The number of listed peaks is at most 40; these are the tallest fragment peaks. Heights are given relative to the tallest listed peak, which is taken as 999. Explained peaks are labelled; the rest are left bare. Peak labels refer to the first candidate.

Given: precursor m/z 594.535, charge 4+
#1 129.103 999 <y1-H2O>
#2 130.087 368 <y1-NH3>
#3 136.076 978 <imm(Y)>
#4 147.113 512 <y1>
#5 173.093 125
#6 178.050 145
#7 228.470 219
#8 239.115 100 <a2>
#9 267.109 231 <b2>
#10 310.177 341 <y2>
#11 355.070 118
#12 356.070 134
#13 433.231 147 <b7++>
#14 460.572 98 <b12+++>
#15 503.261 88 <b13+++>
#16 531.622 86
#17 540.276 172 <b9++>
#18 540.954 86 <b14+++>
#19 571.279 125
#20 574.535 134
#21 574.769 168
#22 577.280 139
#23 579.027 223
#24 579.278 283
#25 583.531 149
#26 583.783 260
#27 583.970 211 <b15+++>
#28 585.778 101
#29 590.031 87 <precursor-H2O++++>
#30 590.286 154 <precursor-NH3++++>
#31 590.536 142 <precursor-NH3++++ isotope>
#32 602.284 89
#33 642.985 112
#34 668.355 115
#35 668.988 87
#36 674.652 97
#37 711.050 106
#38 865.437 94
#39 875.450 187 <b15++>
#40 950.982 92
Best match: HETRLVEVDSGRQIEYEYK with an aluminium ion in place of three protons (+23.958 Da) (unlocalised)
Posterior probability: 0.90
From protein: Lamin-B1 (LMNB1, P20700)
Neutral mass: 2374.111 Da

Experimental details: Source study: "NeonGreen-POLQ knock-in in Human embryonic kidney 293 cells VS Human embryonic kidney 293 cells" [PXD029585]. The sample was obtained from Homo sapiens. Conditions of this sample: strain: HEK-293T; material: nuclear extract; extract: mNeonGreen-Trap immunoprecipitation. The peptides come from proteins digested with trypsin. Acquisition details: instrument Orbitrap Exploris 480, fragmentation HCD.